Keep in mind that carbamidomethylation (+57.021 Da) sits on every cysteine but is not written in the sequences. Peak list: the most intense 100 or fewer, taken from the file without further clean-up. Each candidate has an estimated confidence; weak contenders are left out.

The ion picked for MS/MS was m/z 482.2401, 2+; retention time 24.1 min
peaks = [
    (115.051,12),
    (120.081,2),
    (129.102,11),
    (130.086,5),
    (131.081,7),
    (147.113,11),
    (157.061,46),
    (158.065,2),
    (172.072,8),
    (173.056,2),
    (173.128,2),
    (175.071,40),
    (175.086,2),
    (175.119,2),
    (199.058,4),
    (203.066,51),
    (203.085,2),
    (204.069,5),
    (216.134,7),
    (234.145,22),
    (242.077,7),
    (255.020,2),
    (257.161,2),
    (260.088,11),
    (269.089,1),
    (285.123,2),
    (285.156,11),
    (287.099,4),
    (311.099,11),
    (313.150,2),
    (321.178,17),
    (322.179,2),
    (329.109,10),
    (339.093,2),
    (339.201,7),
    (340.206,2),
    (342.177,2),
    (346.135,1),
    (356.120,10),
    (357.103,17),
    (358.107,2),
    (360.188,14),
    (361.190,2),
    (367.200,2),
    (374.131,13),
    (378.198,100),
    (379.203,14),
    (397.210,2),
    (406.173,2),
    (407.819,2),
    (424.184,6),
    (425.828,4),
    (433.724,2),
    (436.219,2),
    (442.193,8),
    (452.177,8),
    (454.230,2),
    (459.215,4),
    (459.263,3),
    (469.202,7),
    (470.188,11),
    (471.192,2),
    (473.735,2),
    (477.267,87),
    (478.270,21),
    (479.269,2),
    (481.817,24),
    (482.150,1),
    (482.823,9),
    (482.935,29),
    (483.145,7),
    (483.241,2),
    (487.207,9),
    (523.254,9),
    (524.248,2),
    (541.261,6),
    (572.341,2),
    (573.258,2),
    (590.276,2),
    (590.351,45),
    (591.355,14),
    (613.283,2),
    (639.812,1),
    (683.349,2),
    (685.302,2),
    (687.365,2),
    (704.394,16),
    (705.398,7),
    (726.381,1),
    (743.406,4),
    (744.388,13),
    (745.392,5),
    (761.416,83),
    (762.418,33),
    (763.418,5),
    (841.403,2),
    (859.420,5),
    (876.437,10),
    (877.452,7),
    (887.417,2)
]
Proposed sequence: SDGNLVGSSK (confidence 99%)
Mods: none
Chemical formula: C38H66N12O17
Theoretical neutral mass: 962.4669 Da
Matched intensity: 72%
Cleavages seen: 9 of 9
Protein match: Sideroflexin-5 (SFXN5, Q8TD22)
Residues: 233-242
Observed mass: 962.466 Da
Order taken from the database: none
Annotated peaks:
m/z 129.102: y1-H2O
m/z 130.086: y1-NH3
m/z 147.113: y1
m/z 172.072: int GN
m/z 173.056: int DG
m/z 175.071: a2
m/z 203.066: b2
m/z 204.069: b2+i
m/z 216.134: y2-H2O
m/z 234.145: y2
m/z 242.077: b3-H2O
m/z 260.088: b3
m/z 285.156: int GNL
m/z 287.099: int DGN
m/z 321.178: y3
m/z 322.179: y3+i
m/z 346.135: a4
m/z 356.120: b4-H2O
m/z 357.103: b4-NH3
m/z 358.107: b4-NH3+i
m/z 360.188: y4-H2O
m/z 361.190: y4-H2O+i
m/z 374.131: b4
m/z 378.198: y4
m/z 379.203: y4+i
m/z 469.202: b5-H2O
m/z 470.188: b5-NH3
m/z 471.192: b5-NH3+i
m/z 477.267: y5
m/z 478.270: y5+i
m/z 479.269: y5+2i
m/z 572.341: y6-H2O
m/z 590.351: y6
m/z 591.355: y6+i
m/z 687.365: y7-NH3
m/z 704.394: y7
m/z 705.398: y7+i
m/z 743.406: y8-H2O
m/z 744.388: y8-NH3
m/z 745.392: y8-NH3+i
m/z 761.416: y8
m/z 762.418: y8+i
m/z 763.418: y8+2i
m/z 859.420: y9-NH3
m/z 876.437: y9

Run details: organism=Homo sapiens. Tandem mass spectra were obtained by HCD.